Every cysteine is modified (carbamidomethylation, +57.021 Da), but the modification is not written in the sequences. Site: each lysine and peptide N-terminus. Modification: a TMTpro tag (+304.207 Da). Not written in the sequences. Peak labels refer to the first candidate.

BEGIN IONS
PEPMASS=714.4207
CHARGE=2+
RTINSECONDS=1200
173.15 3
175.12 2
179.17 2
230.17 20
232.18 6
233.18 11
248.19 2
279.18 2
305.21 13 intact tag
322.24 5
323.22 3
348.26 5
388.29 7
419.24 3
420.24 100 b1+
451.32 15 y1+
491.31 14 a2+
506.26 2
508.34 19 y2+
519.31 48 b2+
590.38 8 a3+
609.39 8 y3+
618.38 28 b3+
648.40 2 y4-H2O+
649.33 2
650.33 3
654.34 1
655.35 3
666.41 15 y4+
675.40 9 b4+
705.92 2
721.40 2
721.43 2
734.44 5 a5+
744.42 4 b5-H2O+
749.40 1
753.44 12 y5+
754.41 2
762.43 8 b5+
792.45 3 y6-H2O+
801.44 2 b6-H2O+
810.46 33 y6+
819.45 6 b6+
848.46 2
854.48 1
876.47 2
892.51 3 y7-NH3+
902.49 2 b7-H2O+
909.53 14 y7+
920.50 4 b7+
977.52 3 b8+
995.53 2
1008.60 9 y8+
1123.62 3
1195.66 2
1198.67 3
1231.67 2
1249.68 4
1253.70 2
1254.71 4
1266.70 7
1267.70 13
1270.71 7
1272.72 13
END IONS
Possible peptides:
* DVVGSGTGK [firm]
Modified residues: only the fixed ones
Molecular formula: C49[13C]14H108N12[15N]4O20
Precursor mass error: -0.6 ppm
Share of listed intensity explained: 71%
Backbone bonds with an ion: 8 of 8
Protein match: BCAS3 microtubule associated cell migration factor (Bcas3, A0A8I6AT23)
Residues whose order the peaks leave open: none

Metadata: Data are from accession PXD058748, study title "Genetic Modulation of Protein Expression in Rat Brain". Organism of origin: Rattus norvegicus. Recorded for this sample: material: whole brain. The protein sample was treated with trypsin for digestion. The peptide ions were fragmented by HCD; the mass spectrometer was Orbitrap Fusion.